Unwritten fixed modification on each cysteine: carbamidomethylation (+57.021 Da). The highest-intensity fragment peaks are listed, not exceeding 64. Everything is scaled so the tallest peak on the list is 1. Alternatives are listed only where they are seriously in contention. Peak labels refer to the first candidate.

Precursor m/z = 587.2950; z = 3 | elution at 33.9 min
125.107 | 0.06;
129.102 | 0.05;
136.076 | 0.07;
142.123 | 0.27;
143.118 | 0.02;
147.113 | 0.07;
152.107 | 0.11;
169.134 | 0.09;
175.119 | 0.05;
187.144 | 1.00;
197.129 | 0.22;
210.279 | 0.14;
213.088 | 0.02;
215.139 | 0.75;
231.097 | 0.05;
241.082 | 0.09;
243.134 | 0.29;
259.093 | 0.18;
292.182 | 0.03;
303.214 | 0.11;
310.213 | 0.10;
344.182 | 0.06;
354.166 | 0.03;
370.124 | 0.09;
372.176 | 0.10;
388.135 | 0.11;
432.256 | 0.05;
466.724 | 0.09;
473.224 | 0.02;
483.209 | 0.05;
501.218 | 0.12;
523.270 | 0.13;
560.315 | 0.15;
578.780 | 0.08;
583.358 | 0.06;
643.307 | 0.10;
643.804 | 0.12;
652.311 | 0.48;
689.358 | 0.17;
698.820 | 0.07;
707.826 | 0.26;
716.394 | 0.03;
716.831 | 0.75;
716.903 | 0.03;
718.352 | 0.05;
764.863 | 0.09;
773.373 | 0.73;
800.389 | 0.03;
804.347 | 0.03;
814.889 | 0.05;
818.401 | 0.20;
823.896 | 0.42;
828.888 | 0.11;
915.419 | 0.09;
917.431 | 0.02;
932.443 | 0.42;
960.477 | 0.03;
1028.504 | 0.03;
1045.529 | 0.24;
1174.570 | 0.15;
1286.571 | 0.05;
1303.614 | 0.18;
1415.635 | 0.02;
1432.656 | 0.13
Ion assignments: y1 = 147.113, y2 = 303.214, y3 = 432.256, y4 = 560.315, y5 = 689.358, y6 = 818.401, y7 = 932.443, y7++ = 466.724, y8 = 1045.529, y8++ = 523.270, y9 = 1174.570, y10 = 1303.614, y10++ = 652.311, y11 = 1432.656, y11++ = 716.831, y12++ = 773.373, y13++ = 823.896, b2 = 215.139, y1-H2O = 129.102, y6-H2O = 800.389, y7-NH3 = 915.419, y8-NH3 = 1028.504, y9-H2O++ = 578.780, y10-H2O++ = 643.307, y11-NH3 = 1415.635, y11-H2O++ = 707.826, y12-NH3++ = 764.863, y13-H2O++ = 814.889, b2-H2O = 197.129, b3-H2O = 310.213, a2 = 187.144, int(EE-CO) = 231.097, int(EE-H2O) = 241.082, int(IE) = 243.134, int(EE) = 259.093, int(TIE) = 344.182, int(IEE-H2O) = 354.166, int(EEE-H2O) = 370.124, int(IEE) = 372.176, int(EEE) = 388.135, int(TIEE) = 473.224, int(IEEE) = 501.218, y10-H2O++ M+1 = 643.804
Peptide: LTIEEELNEEQERK
Confidence: 0.99
Modifications: none
Chemical formula: C73H122N20O30
Monoisotopic mass: 1758.8636 Da
Matched intensity: 86%
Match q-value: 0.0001

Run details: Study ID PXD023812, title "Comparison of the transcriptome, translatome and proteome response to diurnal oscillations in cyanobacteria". Organism(s): Synechocystis sp. PCC 6803 substr. GT-I. Experimental condition: strain: PCC 6803 substrain GT-I; material: cells; medium: BG-11; setting: turbidostat photobioreactor, artificial day-night light regime, 7% CO2. Proteins were proteolysed with trypsin. The fragmentation method was HCD, and the measurements were made on Q Exactive HF.